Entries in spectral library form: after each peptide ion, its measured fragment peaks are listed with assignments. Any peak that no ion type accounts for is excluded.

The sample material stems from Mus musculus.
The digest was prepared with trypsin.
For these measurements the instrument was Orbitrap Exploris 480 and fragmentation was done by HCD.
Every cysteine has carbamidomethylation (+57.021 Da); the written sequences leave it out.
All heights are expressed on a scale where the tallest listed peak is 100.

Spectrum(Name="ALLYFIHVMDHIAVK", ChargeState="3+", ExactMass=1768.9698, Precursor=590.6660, peak_list=[(110.072, 14, "imm(H)"), (120.081, 100, "imm(F)"), (136.076, 22, "imm(Y)"), (147.113, 12, "y1"), (157.134, 74, "a2"), (185.128, 27, "b2"), (525.285, 11, "y9++"), (655.370, 11, "y11++"), (736.891, 18, "y12++"), (737.389, 20, "y12++ iso1"), (793.437, 37, "y13++"), (813.433, 12, "y7"), (912.498, 9, "y8")])
Confidence: 99%

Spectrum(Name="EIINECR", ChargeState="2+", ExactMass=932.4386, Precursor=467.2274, peak_list=[(175.119, 38, "y1"), (215.139, 100, "a2"), (243.135, 26, "b2"), (335.150, 17, "y2"), (464.192, 21, "y3"), (561.210, 12, "y4-NH3"), (578.235, 90, "y4"), (691.320, 96, "y5")])
Confidence: 98%